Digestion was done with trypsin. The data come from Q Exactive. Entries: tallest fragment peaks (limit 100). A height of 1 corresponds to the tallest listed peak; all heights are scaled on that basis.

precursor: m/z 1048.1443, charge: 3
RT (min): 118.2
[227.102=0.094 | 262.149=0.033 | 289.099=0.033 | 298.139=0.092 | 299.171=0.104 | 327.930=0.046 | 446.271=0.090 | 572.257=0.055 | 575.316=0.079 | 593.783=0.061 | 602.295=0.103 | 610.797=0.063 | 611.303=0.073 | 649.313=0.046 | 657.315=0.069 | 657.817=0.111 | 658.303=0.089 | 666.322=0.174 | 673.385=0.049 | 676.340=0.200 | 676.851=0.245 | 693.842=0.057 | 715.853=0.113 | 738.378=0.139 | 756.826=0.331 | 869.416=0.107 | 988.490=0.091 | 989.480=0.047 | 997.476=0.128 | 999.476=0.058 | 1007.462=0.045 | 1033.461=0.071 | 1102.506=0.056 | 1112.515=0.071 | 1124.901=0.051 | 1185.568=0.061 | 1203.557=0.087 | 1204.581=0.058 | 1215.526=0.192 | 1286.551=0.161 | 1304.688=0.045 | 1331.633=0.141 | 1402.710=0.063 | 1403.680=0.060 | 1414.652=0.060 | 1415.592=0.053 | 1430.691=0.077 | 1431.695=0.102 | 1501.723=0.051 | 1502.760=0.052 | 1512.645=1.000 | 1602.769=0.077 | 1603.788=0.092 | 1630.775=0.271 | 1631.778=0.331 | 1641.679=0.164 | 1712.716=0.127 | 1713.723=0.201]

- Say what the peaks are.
  internal EP	227.10
internal AEP	298.14
b3	299.17
y4	446.27
y5	575.32
b11-NH3++	593.78
b11++	602.30
b12-H2O++	657.32
b12-NH3++	657.82
b12++	666.32
b6	673.39
b13++	715.85
y6	738.38
y13++	756.83
y7	869.42
b9	988.49
y8	997.48
b19-NH3++	1007.46
y9	1112.52
b11-H2O	1185.57
b11	1203.56
y10	1215.53
y11	1286.55
b12	1331.63
a13	1402.71
y12	1415.59
b13	1430.69
b13 13C	1431.70
b14	1501.72
y13	1512.65
b15	1630.78
b15 13C	1631.78
y14	1641.68
y15	1712.72
y15 13C	1713.72

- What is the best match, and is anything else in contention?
  VAQAFREGENTQVAEPEACDQMYESLAR (0.99)

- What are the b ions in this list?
  b3, b6, b9, b11, b12, b13, b14 and b15.

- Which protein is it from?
  Ubiquinol-cytochrome c reductase complex assembly factor 2 (UQCC2, Q9BRT2, Homo sapiens), residues 35 to 62.